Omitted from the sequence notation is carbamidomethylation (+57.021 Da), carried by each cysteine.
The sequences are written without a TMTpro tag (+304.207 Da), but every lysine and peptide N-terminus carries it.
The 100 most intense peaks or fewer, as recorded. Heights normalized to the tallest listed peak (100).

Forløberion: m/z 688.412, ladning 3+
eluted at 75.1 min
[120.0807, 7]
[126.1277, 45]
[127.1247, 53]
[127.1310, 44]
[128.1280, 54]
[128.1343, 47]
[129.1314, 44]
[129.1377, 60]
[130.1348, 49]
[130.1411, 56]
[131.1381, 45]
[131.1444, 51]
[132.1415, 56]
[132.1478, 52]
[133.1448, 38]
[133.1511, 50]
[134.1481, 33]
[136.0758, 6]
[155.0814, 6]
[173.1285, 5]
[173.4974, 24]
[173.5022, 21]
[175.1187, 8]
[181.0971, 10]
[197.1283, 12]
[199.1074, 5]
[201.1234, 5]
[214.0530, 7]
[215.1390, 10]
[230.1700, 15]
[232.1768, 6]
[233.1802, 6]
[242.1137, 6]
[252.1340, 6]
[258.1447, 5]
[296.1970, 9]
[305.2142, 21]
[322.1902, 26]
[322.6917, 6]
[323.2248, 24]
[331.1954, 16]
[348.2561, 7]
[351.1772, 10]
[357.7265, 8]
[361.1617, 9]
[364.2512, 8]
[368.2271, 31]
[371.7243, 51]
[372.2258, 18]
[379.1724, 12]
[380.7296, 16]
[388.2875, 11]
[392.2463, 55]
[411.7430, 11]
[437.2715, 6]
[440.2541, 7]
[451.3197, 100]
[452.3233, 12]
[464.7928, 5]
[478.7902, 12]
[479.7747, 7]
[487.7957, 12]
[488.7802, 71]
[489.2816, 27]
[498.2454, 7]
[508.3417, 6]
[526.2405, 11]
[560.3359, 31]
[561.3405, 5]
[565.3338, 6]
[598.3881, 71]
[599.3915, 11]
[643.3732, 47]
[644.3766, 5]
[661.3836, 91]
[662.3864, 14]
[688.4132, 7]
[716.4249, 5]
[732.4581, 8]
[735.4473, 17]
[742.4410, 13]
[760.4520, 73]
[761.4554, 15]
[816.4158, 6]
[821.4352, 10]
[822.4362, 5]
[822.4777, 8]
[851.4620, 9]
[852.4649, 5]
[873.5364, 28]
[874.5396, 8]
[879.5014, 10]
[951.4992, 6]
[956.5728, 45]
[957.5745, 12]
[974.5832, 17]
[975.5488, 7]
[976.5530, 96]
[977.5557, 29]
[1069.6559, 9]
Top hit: SPATVLTIPGSHFK
Confidence: very high
PTMs: only the fixed ones
Share of listed intensity explained: 81%
Protein match: Interleukin-6 receptor subunit beta (Il6st, P40190)
Location: 408-421
Organism: Rattus norvegicus
Precursor neutral mass: 2062.214 Da
Order not shown by the fragments: P2-A3
Peak annotations: 120.0807: F immonium; 126.1277: reporter; 127.1247: reporter; 127.1310: reporter; 128.1280: reporter; 128.1343: reporter; 129.1314: reporter; 129.1377: reporter; 130.1348: reporter; 130.1411: reporter; 131.1381: reporter; 131.1444: reporter; 132.1415: reporter; 132.1478: reporter; 133.1448: reporter; 133.1511: reporter; 134.1481: reporter; 155.0814: PG internal; 173.1285: TV-CO internal; 197.1283: LT-H2O internal; 201.1234: TV internal; 215.1390: LT internal; 242.1137: PGS internal; 305.2142: tag ion; 364.2512: a1; 368.2271: y3^2; 379.1724: PGSH internal; 392.2463: b1; 411.7430: y4^2; 440.2541: y5^2; 451.3197: y1; 452.3233: y1 iso1; 479.7747: y6-H2O^2; 488.7802: y6^2; 489.2816: y6^2 iso1; 526.2405: PGSHF internal; 560.3359: b3; 561.3405: b3 iso1; 598.3881: y2; 599.3915: y2 iso1; 643.3732: b4-H2O; 644.3766: b4-H2O iso1; 661.3836: b4; 662.3864: b4 iso1; 688.4132: p^3; 732.4581: a5; 735.4473: y3; 742.4410: b5-H2O; 760.4520: b5; 761.4554: b5 iso1; 822.4777: y4; 873.5364: b6; 874.5396: b6 iso1; 879.5014: y5; 956.5728: b7-H2O; 957.5745: b7-H2O iso1; 974.5832: b7; 976.5530: y6; 977.5557: y6 iso1; 1069.6559: b8-H2O

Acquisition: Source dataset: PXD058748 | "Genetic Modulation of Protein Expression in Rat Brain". The sample derives from Rattus norvegicus. Digestion protease: trypsin. The fragmentation method was HCD, and the measurements were made on Orbitrap Fusion.